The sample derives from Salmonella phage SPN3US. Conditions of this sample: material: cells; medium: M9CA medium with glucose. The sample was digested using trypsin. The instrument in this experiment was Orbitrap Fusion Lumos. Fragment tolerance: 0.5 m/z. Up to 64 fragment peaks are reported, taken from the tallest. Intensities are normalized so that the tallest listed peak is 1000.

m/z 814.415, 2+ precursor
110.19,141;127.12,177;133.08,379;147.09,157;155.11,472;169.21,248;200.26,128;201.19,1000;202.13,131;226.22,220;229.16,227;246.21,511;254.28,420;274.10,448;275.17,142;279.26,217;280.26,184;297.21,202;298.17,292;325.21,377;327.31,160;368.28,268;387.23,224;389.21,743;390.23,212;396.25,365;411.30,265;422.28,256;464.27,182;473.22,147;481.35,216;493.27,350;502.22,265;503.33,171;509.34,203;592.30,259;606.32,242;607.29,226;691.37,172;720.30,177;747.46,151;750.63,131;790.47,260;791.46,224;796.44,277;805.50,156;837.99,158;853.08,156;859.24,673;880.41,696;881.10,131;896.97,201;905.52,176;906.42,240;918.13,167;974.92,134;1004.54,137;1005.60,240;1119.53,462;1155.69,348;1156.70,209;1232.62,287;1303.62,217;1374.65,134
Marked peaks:
127.12 a2
147.09 y1
155.11 b2
226.22 a3
254.28 b3
275.17 y2
297.21 a4
325.21 b4
368.28 a5
390.23 y3
396.25 b5
481.35 a6
502.22 y4-NH3
509.34 b6
606.32 y5 or b7-H2O
790.47 y7
805.50 prec-H2O(2+)
905.52 y8
1004.54 y9
1005.60 b11-NH3
1119.53 y10
1232.62 y11
1303.62 y12
1374.65 y13
Peptide call: GPVAALN[Deamidated]VDALSEDQK (0.45) / GPVAALNVDALSEDQ[Deamidated]K (0.05)
Precursor neutral mass: 1626.815 Da